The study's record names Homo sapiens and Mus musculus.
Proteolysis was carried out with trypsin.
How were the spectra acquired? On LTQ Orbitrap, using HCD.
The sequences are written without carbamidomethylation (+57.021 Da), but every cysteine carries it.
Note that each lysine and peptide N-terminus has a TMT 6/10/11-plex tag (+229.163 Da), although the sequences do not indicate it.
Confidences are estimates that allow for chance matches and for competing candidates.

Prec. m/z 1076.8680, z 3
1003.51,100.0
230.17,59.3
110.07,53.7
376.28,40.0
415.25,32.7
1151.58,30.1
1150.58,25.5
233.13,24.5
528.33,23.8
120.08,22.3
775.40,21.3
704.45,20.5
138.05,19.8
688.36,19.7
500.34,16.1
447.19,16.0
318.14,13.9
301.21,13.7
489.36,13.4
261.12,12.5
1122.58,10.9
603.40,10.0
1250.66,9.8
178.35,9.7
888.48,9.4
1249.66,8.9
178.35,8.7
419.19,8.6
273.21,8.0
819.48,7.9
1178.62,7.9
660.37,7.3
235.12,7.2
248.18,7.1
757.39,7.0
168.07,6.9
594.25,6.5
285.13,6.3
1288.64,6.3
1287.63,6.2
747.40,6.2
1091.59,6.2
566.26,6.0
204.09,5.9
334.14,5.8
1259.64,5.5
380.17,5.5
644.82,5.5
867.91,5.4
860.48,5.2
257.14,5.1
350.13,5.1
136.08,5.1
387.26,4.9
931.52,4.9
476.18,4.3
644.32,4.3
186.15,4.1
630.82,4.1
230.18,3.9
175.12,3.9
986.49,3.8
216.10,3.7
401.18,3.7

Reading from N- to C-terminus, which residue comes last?
It is lysine (K).

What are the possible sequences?
ANICSLDFHPYGEFVASGSQDTNIK
Confidence: 0.99

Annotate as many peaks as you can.
b(7) 1003.51; tag ion 230.17; imm. H 110.07; y(1) 376.28; b(2) 415.25; b(8) 13C 1151.58; b(8) 1150.58; int PY-CO 233.13; b(3) 528.33; imm. F 120.08; b(5) 775.40; y(4) 704.45; b(4) 688.36; a(3) 500.34; int PYGE 447.19; int PYG 318.14; b(1) 301.21; y(2) 489.36; int PY 261.12; a(8) 1122.58; y(3) 603.40; y(10) 13C 1250.66; b(6) 888.48; y(10) 1249.66; a(1) 273.21; y(5) 819.48; y(9) 1178.62; a(4) 660.37; int HP 235.12; b(5)-H2O 757.39; int PYGEF 594.25; int FH 285.13; b(9) 13C 1288.64; b(9) 1287.63; a(5) 747.40; y(8) 1091.59; int GEF 334.14; a(9) 1259.64; b(9)^2 13C 644.82; a(6) 860.48; int FH-CO 257.14; int YGE 350.13; imm. Y 136.08; a(2) 387.26; int CSLD 476.18; b(9)^2 644.32; b(7)-NH3 986.49; int SQ 216.10

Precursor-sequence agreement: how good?
The m/z calculates to 1076.8727, so the error is -4.4 ppm.

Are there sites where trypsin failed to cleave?
None were missed.

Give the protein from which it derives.
Katanin p80 WD40 repeat-containing subunit B1 (KATNB1, Q9BVA0, Homo sapiens), residues 106 to 130; it is shared, with other genes numbering 1.

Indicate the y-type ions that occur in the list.
y1, y2, y3, y4, y5, y8, y9 and y10.